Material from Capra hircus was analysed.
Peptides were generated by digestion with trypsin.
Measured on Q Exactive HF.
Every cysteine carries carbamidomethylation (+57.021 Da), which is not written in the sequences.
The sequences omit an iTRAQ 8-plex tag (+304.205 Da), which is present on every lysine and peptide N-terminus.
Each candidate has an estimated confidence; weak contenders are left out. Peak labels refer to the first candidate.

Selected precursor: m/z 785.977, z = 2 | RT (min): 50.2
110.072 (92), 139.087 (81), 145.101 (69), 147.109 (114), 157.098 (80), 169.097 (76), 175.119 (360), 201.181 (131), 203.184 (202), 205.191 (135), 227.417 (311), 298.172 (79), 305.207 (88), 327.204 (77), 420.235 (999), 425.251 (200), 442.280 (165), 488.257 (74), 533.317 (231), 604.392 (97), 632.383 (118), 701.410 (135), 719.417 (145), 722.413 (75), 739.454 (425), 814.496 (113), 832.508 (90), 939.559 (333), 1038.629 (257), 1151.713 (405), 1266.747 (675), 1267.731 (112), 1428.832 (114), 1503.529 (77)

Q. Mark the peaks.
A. 420.24 = b1; 739.45 = y7; 1151.71 = y11; 175.12 = y1; 939.56 = y9; 1038.63 = y10; 533.32 = b2; 425.25 = y4-NH3; 442.28 = y4; 719.42 = b4; 701.41 = b4-H2O; 632.38 = b3; 814.50 = b5-H2O; 604.39 = a3; 832.51 = b5; 169.10 = int. PA; 722.41 = y7-NH3

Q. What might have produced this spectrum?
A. DLVSLPLSPAVR
Match confidence: 0.99

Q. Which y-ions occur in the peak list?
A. y1, y4, y7, y9, y10 and y11.

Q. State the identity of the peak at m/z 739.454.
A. At m/z 739.454 the ion is y7, which denotes the last 7 residues (PLSPAVR), charge 1+.

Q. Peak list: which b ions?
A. b1, b2, b3, b4 and b5.

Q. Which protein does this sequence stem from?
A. DNA repair protein RAD51 homolog 3 (A0A8C2PF16), residues 13 to 24; it is shared, with other genes numbering 5.